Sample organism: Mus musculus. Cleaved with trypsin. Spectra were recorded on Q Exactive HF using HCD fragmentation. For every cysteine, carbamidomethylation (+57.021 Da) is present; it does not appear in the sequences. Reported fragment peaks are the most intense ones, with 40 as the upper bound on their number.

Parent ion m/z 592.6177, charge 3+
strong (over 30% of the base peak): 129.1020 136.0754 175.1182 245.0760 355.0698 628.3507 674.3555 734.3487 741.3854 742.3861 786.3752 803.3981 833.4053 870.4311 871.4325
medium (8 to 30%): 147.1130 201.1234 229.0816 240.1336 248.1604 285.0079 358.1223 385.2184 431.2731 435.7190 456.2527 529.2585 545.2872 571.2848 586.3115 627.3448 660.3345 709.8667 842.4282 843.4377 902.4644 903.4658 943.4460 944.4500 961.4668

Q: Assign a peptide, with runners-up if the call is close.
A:
1) [+42.0106]-ADEVTEKQVYDAHTK (prob. 0.99)

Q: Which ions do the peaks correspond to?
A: 129.1020 = y(1)-H2O, 136.0754 = Y immonium, 147.1130 = y(1), 229.0816 = b(2), 248.1604 = y(2), 358.1223 = b(3), 385.2184 = y(3), 456.2527 = y(4), 545.2872 = y(9)++, 571.2848 = y(5), 660.3345 = y(11)++, 709.8667 = y(12)++, 734.3487 = y(6), 833.4053 = y(7), 943.4460 = b(8), 944.4500 = y(8)-NH3, 961.4668 = y(8)
Likely interfering peptide: VRELENEVENEQKR (3+, m/z 591.30): 175.1182 = y(1), 431.2731 = y(3), 627.3448 = b(5), 674.3555 = y(5), 741.3854 = b(6), 803.3981 = y(6), 870.4311 = b(7), 902.4644 = y(7)